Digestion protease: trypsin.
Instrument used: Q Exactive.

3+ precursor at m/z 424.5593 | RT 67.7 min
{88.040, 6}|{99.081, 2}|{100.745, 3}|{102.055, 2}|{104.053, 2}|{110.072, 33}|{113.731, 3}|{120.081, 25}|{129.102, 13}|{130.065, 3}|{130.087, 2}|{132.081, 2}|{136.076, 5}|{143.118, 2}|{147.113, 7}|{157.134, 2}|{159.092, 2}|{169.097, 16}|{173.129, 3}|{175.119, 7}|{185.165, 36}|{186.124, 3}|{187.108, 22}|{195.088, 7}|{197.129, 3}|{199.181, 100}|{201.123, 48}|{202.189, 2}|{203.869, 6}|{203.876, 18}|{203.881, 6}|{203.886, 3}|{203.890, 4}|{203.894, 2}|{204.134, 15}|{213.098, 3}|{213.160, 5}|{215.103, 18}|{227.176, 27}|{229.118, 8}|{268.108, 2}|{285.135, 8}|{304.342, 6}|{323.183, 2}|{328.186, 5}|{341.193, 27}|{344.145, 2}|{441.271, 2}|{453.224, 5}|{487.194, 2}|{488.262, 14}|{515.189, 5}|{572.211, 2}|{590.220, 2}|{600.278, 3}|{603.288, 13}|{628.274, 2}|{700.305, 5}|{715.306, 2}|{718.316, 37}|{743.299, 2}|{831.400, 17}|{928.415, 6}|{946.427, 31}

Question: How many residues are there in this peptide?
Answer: 11 amino acid residues.

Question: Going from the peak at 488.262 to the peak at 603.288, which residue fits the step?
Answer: The gap comes to 115.026. The residue that fits is aspartate (D), residue mass 115.027.

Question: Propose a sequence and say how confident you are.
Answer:
1. LLVDIDDFHGK (confidence 99%)

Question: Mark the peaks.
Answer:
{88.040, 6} imm D|{99.081, 2} unknown|{100.745, 3} unknown|{102.055, 2} unknown|{104.053, 2} unknown|{110.072, 33} imm H|{113.731, 3} unknown|{120.081, 25} imm F|{129.102, 13} y1-H2O|{130.065, 3} unknown|{130.087, 2} y1-NH3|{132.081, 2} unknown|{136.076, 5} unknown|{143.118, 2} unknown|{147.113, 7} y1|{157.134, 2} unknown|{159.092, 2} unknown|{169.097, 16} unknown|{173.129, 3} unknown|{175.119, 7} unknown|{185.165, 36} int(LV-CO)|{186.124, 3} y2-H2O|{187.108, 22} y2-NH3|{195.088, 7} int(HG)|{197.129, 3} unknown|{199.181, 100} a2|{201.123, 48} int(DI-CO)|{202.189, 2} unknown|{203.869, 6} unknown|{203.876, 18} unknown|{203.881, 6} unknown|{203.886, 3} unknown|{203.890, 4} unknown|{203.894, 2} unknown|{204.134, 15} y2|{213.098, 3} unknown|{213.160, 5} int(LV)|{215.103, 18} int(VD)|{227.176, 27} b2|{229.118, 8} int(DI)|{268.108, 2} unknown|{285.135, 8} int(FH)|{304.342, 6} unknown|{323.183, 2} y3-H2O|{328.186, 5} int(LVD)|{341.193, 27} y3|{344.145, 2} int(DID)|{441.271, 2} b4|{453.224, 5} unknown|{487.194, 2} unknown|{488.262, 14} y4|{515.189, 5} int(DDFH)|{572.211, 2} unknown|{590.220, 2} unknown|{600.278, 3} unknown|{603.288, 13} y5|{628.274, 2} unknown|{700.305, 5} y6-H2O|{715.306, 2} unknown|{718.316, 37} y6|{743.299, 2} unknown|{831.400, 17} y7|{928.415, 6} y8-H2O|{946.427, 31} y8

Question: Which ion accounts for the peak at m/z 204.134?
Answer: m/z 204.134 corresponds to y2, i.e. the last 2 residues (GK), charge 1+.

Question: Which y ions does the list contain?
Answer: y1, y2, y3, y4, y5, y6, y7 and y8.